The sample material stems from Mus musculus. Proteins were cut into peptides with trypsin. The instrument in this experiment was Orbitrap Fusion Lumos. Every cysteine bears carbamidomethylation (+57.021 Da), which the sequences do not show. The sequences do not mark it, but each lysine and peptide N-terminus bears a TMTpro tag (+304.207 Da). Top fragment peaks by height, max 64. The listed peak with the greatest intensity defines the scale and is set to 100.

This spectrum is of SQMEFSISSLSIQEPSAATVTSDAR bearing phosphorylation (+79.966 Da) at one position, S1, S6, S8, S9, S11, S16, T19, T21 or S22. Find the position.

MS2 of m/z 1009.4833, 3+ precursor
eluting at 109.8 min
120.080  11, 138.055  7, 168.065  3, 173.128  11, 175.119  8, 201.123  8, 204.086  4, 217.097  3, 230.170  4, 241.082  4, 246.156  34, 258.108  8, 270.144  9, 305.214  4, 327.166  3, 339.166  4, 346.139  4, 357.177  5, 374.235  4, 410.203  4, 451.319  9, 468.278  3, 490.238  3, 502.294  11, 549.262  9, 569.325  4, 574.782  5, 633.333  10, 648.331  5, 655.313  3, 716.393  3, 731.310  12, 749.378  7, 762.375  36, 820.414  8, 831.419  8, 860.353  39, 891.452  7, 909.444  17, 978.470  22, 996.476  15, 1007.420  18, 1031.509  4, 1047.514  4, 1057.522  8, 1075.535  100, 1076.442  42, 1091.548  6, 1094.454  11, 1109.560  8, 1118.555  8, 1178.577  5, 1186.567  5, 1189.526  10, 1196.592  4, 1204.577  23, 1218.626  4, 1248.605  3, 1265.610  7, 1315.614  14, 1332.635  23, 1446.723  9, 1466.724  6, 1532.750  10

Supporting ion data: b3 at 731.310, b4 at 860.353 and b5 at 1007.420. Fit: S1, not S6. On the basis of b3 at 731.310, b4 at 860.353 and b5 at 1007.420, the site that fits is S1, not S8. S1 fits b3 at 731.310, b4 at 860.353 and b5 at 1007.420; the alternative, S9, fails to. The modification is placed on S1, which gives S(+79.97)QMEFSISSLSIQEPSAATVTSDAR.

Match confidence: confident
Peak identities: 120.080 = Imm-F; 173.128 = internal SI-CO; 175.119 = y1; 201.123 = internal SI; 246.156 = y2; 258.108 = internal QE; 305.214 = tag ion; 327.166 = internal PSAA; 502.294 = b2-H3PO4; 549.262 = y5; 633.333 = b3-H3PO4; 648.331 = y6; 731.310 = b3; 749.378 = y7; 762.375 = b4-H3PO4; 820.414 = y8; 860.353 = b4; 891.452 = y9; 909.444 = b5-H3PO4; 996.476 = b6-H3PO4; 1007.420 = b5; 1057.522 = y11-H2O; 1075.535 = y11; 1076.442 = b6-H2O; 1094.454 = b6; 1109.560 = b7-H3PO4; 1186.567 = y12-H2O; 1189.526 = b7-H2O; 1196.592 = b8-H3PO4; 1204.577 = y12; 1315.614 = y13-NH3; 1332.635 = y13; 1532.750 = y15